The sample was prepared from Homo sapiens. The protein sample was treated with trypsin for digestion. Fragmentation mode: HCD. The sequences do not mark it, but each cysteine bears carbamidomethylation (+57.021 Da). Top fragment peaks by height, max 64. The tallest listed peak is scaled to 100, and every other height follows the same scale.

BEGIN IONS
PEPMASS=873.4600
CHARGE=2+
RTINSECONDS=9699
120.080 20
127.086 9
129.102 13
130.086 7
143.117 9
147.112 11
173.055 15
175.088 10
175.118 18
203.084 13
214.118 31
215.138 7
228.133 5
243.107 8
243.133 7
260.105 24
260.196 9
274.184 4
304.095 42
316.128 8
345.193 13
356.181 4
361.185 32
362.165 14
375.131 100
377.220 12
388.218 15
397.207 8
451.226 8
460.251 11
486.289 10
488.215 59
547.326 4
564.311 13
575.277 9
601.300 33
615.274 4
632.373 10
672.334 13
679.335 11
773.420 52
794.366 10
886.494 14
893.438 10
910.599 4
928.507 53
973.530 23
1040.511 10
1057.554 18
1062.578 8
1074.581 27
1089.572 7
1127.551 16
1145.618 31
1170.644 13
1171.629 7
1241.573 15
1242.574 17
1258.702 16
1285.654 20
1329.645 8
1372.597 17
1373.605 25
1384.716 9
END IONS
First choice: [Carbamyl]-EMALLATSLPEGIMVK
Reliability: confident, 99%
Close rivals: none found
Modified residues: carbamylation on the N-terminus; Molecular formula: C76H132N18O24S2; Calculated monoisotopic mass: 1744.9103 Da; Share of listed intensity explained: 48%; Bond coverage: 11 of 15; Source protein: (E3-independent) E2 ubiquitin-conjugating enzyme (UBE2O, Q9C0C9)
Peak annotations:
y1-H2O 129.102
y1-NH3 130.086
y1 147.112
b1 173.055
internal MA-CO 175.088
internal MA 203.084
b2 304.095
b3 375.131
y3 377.220
internal LPEG 397.207
b4 488.215
y5 547.326
y11-H2O(2+) 564.311
b5 601.300
b6 672.334
y7 773.420
y9 973.530
y10-NH3 1057.554
y10 1074.581
y11 1145.618
y12 1258.702